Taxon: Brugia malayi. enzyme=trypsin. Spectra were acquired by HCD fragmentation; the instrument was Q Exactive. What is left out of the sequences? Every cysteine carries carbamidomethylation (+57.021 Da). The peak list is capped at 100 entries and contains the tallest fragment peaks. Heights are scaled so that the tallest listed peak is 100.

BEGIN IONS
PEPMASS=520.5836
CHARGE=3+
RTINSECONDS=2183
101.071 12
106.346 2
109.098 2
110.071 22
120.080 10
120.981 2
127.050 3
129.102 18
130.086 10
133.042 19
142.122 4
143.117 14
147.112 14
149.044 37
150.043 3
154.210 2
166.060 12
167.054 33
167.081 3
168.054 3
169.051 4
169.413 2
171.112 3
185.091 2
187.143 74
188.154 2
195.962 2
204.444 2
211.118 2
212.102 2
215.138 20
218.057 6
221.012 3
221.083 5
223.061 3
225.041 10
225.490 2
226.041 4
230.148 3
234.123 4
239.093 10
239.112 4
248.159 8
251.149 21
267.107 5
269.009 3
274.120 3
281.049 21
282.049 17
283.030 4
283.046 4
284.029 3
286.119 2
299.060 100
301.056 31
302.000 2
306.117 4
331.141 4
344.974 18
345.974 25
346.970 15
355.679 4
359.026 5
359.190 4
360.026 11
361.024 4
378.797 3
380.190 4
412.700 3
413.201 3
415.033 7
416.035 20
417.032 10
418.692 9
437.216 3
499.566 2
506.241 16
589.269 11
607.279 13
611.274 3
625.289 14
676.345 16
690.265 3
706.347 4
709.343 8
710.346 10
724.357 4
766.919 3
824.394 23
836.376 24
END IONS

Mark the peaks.
110.071 → imm(H)
129.102 → y1-H2O
130.086 → y1-NH3
133.042 → imm(C(cam))
147.112 → y1
230.148 → y2-H2O
248.159 → y2
251.149 → b2
331.141 → internal-CGI
359.190 → y3-H2O
380.190 → b3
418.692 → y7 2+
437.216 → b4
506.241 → y4
607.279 → b6-H2O
625.289 → b6
676.345 → y6
706.347 → b7-H2O
724.357 → b7
836.376 → y7

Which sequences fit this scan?
IHEGSTVCGIEETK
Est. probability: 0.99

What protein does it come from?
Bm6398, isoform b (Bm6398, A0A0J9XUJ1), residues 817 to 830.

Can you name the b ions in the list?
b2, b3, b4, b6 and b7.

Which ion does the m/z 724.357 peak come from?
It is b7 at m/z 724.357: the first 7 residues (IHEGSTV), charge 1+.